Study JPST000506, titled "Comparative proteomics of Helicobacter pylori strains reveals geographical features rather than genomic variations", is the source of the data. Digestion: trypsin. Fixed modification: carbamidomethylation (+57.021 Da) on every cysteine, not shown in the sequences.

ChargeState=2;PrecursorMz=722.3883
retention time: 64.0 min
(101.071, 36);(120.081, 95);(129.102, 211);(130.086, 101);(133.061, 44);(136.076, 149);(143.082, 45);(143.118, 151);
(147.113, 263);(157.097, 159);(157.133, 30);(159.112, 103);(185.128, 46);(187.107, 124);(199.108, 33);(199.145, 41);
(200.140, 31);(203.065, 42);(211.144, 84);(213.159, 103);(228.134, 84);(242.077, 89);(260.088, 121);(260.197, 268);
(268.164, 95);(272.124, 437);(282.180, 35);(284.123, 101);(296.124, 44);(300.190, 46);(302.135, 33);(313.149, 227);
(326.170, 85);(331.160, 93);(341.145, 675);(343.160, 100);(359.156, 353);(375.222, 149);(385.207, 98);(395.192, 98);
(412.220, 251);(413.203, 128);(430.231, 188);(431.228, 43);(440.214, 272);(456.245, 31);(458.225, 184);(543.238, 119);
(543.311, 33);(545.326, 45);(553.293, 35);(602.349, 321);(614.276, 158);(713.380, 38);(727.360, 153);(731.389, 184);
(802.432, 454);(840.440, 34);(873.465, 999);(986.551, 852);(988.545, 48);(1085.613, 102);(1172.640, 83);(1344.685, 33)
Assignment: VGDSVIAAEGGLDIK (99%)
Modifications: none; Formula: C62H106N16O23; Theoretical neutral mass: 1442.7617 Da; Cleavages seen: 13 of 14; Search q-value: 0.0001; Protein: Large ribosomal subunit protein uL2 (rplB, P56030); Neutral mass: 1442.762 Da; Order not shown by the fragments: G11-L12
What each peak is: 873.465 [y(9)] | 986.551 [y(10)] | 341.145 [b(4)-18] | 802.432 [y(8)] | 272.124 [b(3)] | 359.156 [b(4)] | 602.349 [y(6)] | 440.214 [b(5)-18] | 260.197 [y(2)] | 147.113 [y(1)] | 129.102 [a(2)] | 430.231 [a(5)] | 458.225 [b(5)] | 731.389 [y(7)] | 157.097 [b(2)] | 375.222 [y(3)] | 187.107 [internal SV] | 260.088 [internal GDS] | 213.159 [internal VI] | 159.112 [internal SV-28] | 1085.613 [y(11)] | 284.123 [internal DSV-18] | 130.086 [y(1)-17] | 343.160 [internal GGLD] | 385.207 [internal IAAE] | 331.160 [a(4)] | 242.077 [internal GDS-18] | 228.134 [internal GGL] | 1172.640 [y(12)] | 185.128 [internal IA] | 300.190 [internal SVI] | 545.326 [y(5)] | 143.082 [internal AA] | 203.065 [internal DS] | 713.380 [b(8)] | 282.180 [internal SVI-18] | 553.293 [b(6)-18] | 1344.685 [y(14)] | 302.135 [internal DSV] | 543.311 [y(11)(2+)] | 157.133 [internal IA-28]